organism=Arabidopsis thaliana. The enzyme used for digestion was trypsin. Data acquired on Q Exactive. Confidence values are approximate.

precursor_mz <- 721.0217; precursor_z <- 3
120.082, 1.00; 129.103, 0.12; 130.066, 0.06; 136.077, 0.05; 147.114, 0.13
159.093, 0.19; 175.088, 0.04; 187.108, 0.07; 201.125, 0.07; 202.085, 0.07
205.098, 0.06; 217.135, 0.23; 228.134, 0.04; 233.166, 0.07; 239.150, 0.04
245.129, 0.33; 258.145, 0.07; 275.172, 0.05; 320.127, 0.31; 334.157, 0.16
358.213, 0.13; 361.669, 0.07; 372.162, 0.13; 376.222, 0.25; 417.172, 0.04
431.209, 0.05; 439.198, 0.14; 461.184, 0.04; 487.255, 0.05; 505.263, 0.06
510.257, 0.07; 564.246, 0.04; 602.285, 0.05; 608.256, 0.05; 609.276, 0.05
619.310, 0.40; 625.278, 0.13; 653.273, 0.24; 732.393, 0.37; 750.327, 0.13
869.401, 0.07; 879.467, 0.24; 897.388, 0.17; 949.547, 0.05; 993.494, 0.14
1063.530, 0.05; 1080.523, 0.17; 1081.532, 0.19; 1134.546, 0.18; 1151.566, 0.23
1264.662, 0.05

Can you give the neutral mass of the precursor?
Neutral mass: 2160.043 Da; formula: (m/z − 1.00728) × 3.

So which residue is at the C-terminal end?
K, lysine.

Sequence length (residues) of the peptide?
It contains 18 residues.

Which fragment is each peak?
147.114 = y(1) +K, 275.172 = y(2) +Q, 376.222 = y(3) +T, 505.263 = y(4) +E, 619.310 = y(5) +N, 732.393 = y(6) +L, 879.467 = y(7) +F, 993.494 = y(8) +N, 1080.523 = y(9) +S, 1151.566 = y(10) +A, 1264.662 = y(11) +I, 205.098 = b(2) +FG, 320.127 = b(3) +D, 653.273 = b(5) +FW, 750.327 = b(6) +P, 897.388 = b(7) +F, 1081.532 = b(9) +IA, 129.103 = y(1)-H2O, 258.145 = y(2)-NH3, 358.213 = y(3)-H2O, 487.255 = y(4)-H2O, 602.285 = y(5)-NH3, 1134.546 = y(10)-NH3, 625.278 = a(5), 869.401 = a(7), 202.085 = SN internal, 217.135 = PF-CO internal, 228.134 = LN internal, 245.129 = PF internal, 334.157 = FW internal, 431.209 = FWP internal, 120.082 = F immonium, 159.093 = W immonium

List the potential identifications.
{"FGDFWPFIASNFLNETQK": "firm"}

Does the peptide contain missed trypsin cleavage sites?
Missed sites: 0.

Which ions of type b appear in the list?
b2, b3, b5, b6, b7 and b9.

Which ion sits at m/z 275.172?
Ion y(2) is the peak at m/z 275.172: the last 2 residues (QK), charge 1+.

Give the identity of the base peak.
The ion F immonium gives the peak at m/z 120.082; it corresponds to the immonium ion of phenylalanine.